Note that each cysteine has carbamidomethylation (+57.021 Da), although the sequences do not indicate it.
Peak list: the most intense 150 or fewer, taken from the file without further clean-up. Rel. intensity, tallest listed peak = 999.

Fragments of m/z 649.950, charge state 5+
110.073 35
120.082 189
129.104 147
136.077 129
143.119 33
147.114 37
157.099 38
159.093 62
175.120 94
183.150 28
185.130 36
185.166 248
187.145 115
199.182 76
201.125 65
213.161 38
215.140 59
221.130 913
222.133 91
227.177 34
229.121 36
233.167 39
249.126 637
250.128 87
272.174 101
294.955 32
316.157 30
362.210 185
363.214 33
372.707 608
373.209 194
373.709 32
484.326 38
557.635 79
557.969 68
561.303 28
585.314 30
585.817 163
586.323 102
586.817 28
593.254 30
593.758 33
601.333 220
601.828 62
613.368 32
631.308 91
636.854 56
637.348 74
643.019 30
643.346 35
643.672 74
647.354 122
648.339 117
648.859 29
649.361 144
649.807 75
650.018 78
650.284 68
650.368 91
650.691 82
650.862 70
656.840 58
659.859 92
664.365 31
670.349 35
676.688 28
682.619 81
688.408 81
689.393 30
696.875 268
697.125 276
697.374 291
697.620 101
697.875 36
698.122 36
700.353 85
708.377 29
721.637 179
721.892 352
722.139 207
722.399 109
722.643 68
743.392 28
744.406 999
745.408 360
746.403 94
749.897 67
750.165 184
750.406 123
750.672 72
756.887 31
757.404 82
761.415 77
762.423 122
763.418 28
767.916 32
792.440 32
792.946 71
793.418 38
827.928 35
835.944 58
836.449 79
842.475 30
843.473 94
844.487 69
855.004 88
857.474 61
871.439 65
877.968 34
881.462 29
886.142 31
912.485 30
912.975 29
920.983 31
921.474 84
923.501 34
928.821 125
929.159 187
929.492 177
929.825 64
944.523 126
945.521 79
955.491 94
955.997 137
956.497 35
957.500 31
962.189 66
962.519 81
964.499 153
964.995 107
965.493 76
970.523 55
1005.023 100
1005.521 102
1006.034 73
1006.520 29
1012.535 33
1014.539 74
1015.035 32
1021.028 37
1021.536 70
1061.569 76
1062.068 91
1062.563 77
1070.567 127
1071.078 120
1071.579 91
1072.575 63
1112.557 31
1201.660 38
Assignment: TFIVGAQMN[Deamidated]VKEFKEHIAASVSIPSEKQR
P(correct): 0.45
Also possible: TFIVGAQ[Deamidated]MNVKEFKEHIAASVSIPSEKQR (confidence 0.35); TFIVGAQMNVKEFKEHIAASVSIPSEKQR via the M+1 peak (confidence 0.05)
Species: Homo sapiens
What each peak is for the first candidate: 110.073 -> H immonium | 120.082 -> F immonium | 175.120 -> y1 | 221.130 -> a2 | 222.133 -> a2+i | 249.126 -> b2 | 250.128 -> b2+i | 362.210 -> b3 | 363.214 -> b3+i | 372.707 -> y6^2 | 373.209 -> y6^2+i | 373.709 -> y6^2+2i | 601.333 -> y11^2 | 636.854 -> y12^2 | 643.019 -> y17^3 | 647.354 -> y5 | 744.406 -> y6 | 745.408 -> y6+i | 944.523 -> y8 | 945.521 -> y8+i | 1201.660 -> y11

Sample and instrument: Species sampled: Homo sapiens. Enzyme: trypsin. Fragmented using HCD.